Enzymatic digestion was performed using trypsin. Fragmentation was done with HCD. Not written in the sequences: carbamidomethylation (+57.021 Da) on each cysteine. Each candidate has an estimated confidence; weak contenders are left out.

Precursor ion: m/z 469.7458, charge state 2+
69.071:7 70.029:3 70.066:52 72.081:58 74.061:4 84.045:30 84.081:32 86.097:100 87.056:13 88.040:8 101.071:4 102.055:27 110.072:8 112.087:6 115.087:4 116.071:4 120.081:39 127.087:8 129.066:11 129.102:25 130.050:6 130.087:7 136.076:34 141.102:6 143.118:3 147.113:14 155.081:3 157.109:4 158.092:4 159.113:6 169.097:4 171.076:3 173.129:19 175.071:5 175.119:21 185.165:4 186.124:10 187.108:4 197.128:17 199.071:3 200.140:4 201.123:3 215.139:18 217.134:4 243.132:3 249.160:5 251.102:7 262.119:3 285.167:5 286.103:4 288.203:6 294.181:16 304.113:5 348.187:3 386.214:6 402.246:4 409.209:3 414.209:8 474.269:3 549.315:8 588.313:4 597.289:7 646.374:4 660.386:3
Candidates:
- EIVSTDFK: 95%
Modifications: none; Elemental formula: C42H67N9O15; Monoisotopic mass: 937.4757 Da; Precursor error: +1.5 ppm; Cleavages seen: 5 of 7; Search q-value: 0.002; Precursor neutral mass: 937.477 Da; Order not shown by the fragments: E1-I2, S4-T5
Interpreted peaks:
  72.081 immonium V
  74.061 immonium T
  84.045 immonium E-H2O
  84.081 immonium K-NH3
  86.097 immonium L/I
  88.040 immonium D
  102.055 a1
  120.081 immonium F
  129.102 y1-H2O
  130.087 y1-NH3
  147.113 y1
  215.139 a2
  243.132 b2
  286.103 internal-STD-H2O
  294.181 y2
  304.113 internal-STD
  409.209 y3
  597.289 y5